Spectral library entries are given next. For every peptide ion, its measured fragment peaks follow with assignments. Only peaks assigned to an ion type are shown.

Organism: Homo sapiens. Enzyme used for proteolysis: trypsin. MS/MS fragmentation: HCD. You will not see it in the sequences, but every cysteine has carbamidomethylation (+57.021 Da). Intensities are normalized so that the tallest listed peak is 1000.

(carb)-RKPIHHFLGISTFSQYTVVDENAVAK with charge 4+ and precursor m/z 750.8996
101.072 247 Imm-Q
110.072 286 Imm-H
120.081 1000 Imm-F
129.103 388 y1-H2O
130.086 101 y1-NH3
136.076 982 Imm-Y
147.113 212 y1
201.124 148 y2-NH3
216.098 193 SQ internal
218.150 209 y2
221.129 339 TF-CO internal
247.107 111 YT-H2O internal
249.124 339 TF internal
265.118 77 YT internal
317.220 141 y3
430.156 183 DENA internal
502.302 105 y5
536.812 106 b8++
565.324 155 b9++
613.349 89 b10-NH3++
621.865 268 b10++
631.341 173 y6
656.379 154 b11-H2O++
656.875 155 b11-NH3++
665.381 135 b11++
675.411 97 b5
706.900 379 b12-H2O++
715.905 230 b12++
746.369 475 y7
780.437 129 b13-H2O++
780.935 155 b13-NH3++
789.441 219 b13++
823.949 224 b14-H2O++
824.454 256 b14-H2O++ isotope
832.957 148 b14++
845.438 763 y8
887.980 117 b15-H2O++
888.477 220 b15-NH3++
896.986 273 b15++
944.508 312 y9
1020.033 111 b17-H2O++
1045.554 363 y10
1208.615 113 y11
How sure: near certain

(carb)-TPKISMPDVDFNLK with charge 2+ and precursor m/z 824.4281
120.081 140 Imm-F
129.102 157 y1-H2O
130.087 61 y1-NH3
147.113 138 y1
173.128 50 IS-CO internal
201.123 57 IS internal
213.087 59 PD internal
226.154 76 PK internal
260.197 110 y2
352.197 61 b3-H2O
353.181 322 b3-NH3
370.208 438 b3
374.238 138 y3
427.181 144 PDVD internal
455.297 65 a4
466.266 99 b4-NH3
483.293 215 b4
521.308 281 y4
570.322 71 b5
636.335 137 y5
683.351 84 b6-H2O
684.343 55 b6-NH3
701.360 76 b6
735.408 150 y6
752.395 66 y13++
815.913 64 precursor-NH3++
816.414 93 precursor-NH3++ isotope
947.481 1000 y8
1078.523 225 y9
1127.545 55 b10
1165.555 893 y10
1278.639 402 y11
1406.729 75 y12
How sure: near certain

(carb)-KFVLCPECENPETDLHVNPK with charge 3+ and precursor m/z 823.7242
185.165 317 VL-CO internal
199.108 116 PE-CO internal
213.159 511 VL internal
227.103 299 PE internal
244.165 406 y2
290.080 123 EC internal
291.182 238 a2
302.150 731 b2-NH3
319.175 264 b2
358.207 349 y3
387.132 337 CPE internal
401.217 613 b3-NH3
418.244 521 b3
457.277 135 y4
516.175 260 PECE internal
531.328 147 b4
575.298 414 y10++
594.340 230 y5
630.217 377 PECEN internal
674.330 125 b5-NH3
691.357 150 b5
693.320 120 PETDLH internal
707.417 238 y6
881.398 217 y15-NH3++
889.905 854 y15++
923.488 331 y8
969.919 288 y16++
1132.557 124 y10-NH3
1149.584 1000 y10
1263.630 178 y11
1264.641 187 y11 isotope
How sure: near certain

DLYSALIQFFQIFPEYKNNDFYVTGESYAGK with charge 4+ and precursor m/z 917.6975
120.081 901 Imm-F
129.102 185 y1-H2O
136.076 1000 Imm-Y
159.077 68 SA internal
199.108 38 PE-CO internal
201.124 971 a2
204.134 197 y2
223.108 40 YS-CO internal
227.103 107 PE internal
229.119 318 b2
233.092 97 YS-H2O internal
242.150 144 IQ internal
251.103 97 YS internal
267.149 80 FF-CO internal
272.161 107 SAL internal
274.102 38 GES internal
275.172 239 y3
276.134 223 QF internal
295.143 69 FF internal
347.160 85 y7-H2O++
355.236 36 LIQ internal
374.172 36 b3-H2O
387.188 77 VTGE internal
389.219 98 IQF internal
390.163 78 PEY internal
392.179 112 b3
423.203 136 QFF internal
438.234 101 y4
461.204 104 b4-H2O
518.261 35 PEYK internal
525.266 270 y5
532.241 245 b5-H2O
536.289 80 IQFF internal
550.254 85 b5
645.324 101 b6-H2O
654.310 120 y6
663.334 200 b6
711.331 645 y7
776.412 80 b7
794.371 37 y8-H2O
812.379 747 y8
911.448 314 y9
1041.473 183 y18++
1051.546 41 b9
1074.514 105 y10
1221.587 91 y11
How sure: near certain

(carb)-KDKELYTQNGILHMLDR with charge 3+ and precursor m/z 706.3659
175.119 396 y1
230.114 92 TQ internal
244.129 109 DK internal
251.150 86 LH internal
270.108 140 b2-NH3
290.145 101 y2
336.168 360 y5++
392.711 152 y6++
398.205 71 b3-NH3
403.230 203 y3
477.764 110 y8++
527.246 115 b4-NH3
534.270 448 y4
534.784 70 y9++
590.303 102 y10-NH3++
610.796 150 b10++
610.991 114 y15+++
640.332 102 b5-NH3
649.331 204 y16+++
671.328 825 y5
700.690 256 precursor-NH3+++
722.352 100 y12-NH3++
730.865 170 y12++
784.411 1000 y6
787.412 173 y13++
803.392 92 b6-NH3
843.419 76 y14-NH3++
851.932 86 y14++
852.436 102 y14++ isotope
897.495 137 y7
915.981 72 y15++
921.468 68 b7
954.520 306 y8
973.493 86 y16++
1068.564 330 y9
1196.620 69 y10
1297.668 69 y11
How sure: near certain